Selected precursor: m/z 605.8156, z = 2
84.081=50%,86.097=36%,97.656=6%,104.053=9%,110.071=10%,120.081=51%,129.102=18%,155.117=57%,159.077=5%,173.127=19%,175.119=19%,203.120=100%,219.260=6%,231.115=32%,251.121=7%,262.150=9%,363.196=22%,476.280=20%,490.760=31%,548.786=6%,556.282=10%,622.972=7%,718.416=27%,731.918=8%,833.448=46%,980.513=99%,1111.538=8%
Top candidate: VMFDK(+114.04)ITSR
Confidence: 99%
Matched intensity: 72%
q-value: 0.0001
Protein: Ribonucleoside-diphosphate reductase large subunit (Rrm1, P07742)
Residues: 13-21
Neutral mass: 1209.617 Da
Stretches of unproven order: none
Labelled peaks:
  86.097 immonium L/I
  104.053 immonium M
  120.081 immonium F
  175.119 y1
  203.120 a2
  231.115 b2
  262.150 y2
  363.196 y3
  476.280 y4
  490.760 y7++
  556.282 y8++
  718.416 y5
  833.448 y6
  980.513 y7
  1111.538 y8

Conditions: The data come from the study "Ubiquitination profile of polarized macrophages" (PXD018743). Species of origin: Mus musculus. Urea lysis, DTT reduction, iodoacetamide alkylation, trypsin digestion, C18 desalting, K-ε-GG antibody enrichment (PTMScan); nanoLC on 30 cm C18 column, Q Exactive Plus data-dependent top 10, positive mode. Experimental condition: material: macrophages; treatment: interleukin-4; extract: K-ε-GG ubiquitin remnant peptide enrichment. Protein digestion was performed with trypsin. The peptide ions were fragmented by HCD.